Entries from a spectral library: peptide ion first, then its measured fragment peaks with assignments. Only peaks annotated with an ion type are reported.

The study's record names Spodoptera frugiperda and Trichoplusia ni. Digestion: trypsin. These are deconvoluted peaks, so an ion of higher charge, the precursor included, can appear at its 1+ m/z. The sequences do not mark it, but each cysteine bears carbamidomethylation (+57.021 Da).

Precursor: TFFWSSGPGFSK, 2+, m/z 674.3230
120.081 324 F immonium
129.102 47 y1-H2O
147.113 56 y1
159.092 140 W immonium
221.128 999 a2
234.144 59 y2
249.123 442 b2
306.160 121 internal FW-CO
334.154 76 internal FW
396.193 51 b3
535.289 199 y5
592.306 200 y6
679.342 189 y7
748.360 47 y8-H2O
766.372 845 y8
935.424 40 y9-NH3
952.453 652 y9
1099.523 651 y10
Estimated confidence: 0.99

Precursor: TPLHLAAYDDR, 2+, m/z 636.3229
171.113 124 a2
175.119 156 y1
183.149 38 internal PL-CO
199.108 93 b2
211.145 30 internal PL
223.158 40 internal LH-CO
251.151 219 internal LH
290.146 455 y2
294.182 53 b3-H2O
348.204 32 internal PLH
449.249 163 b4
544.329 29 b5-H2O
562.338 109 b5
633.376 45 b6
639.278 131 y5
710.311 721 y6
823.397 823 y7
960.458 999 y8
982.501 83 b9
1073.535 385 y9
1170.589 158 y10
Estimated confidence: 0.99

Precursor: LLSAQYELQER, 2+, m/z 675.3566
131.081 17 internal SA-CO
159.076 30 internal SA
175.119 143 y1
199.181 309 a2
227.176 139 b2
287.133 37 y2-NH3
296.196 29 b3-H2O
304.162 59 y2
367.231 56 b4-H2O
432.219 69 y3
545.306 63 y4
837.413 397 y6
947.461 27 y7-H2O
948.451 97 y7-NH3
965.476 256 y7
1036.508 219 y8
1123.537 999 y9
Estimated confidence: 0.99

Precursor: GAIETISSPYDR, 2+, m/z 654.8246
175.119 197 y1
215.138 62 internal TI
242.149 70 b3
243.134 55 internal IE
533.231 57 y4-NH3
550.265 151 y4
637.297 286 y5
724.328 999 y6
837.408 386 y7
938.464 679 y8
1049.487 119 y9-H2O
1067.499 494 y9
Estimated confidence: 0.99

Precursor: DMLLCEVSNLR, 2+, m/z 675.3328
175.118 109 y1
219.081 115 a2
247.075 446 b2
360.161 126 b3
439.216 66 y7++
489.278 72 y4
717.392 91 y6
877.418 999 y7
990.508 473 y8
1103.588 85 y9
Estimated confidence: 0.99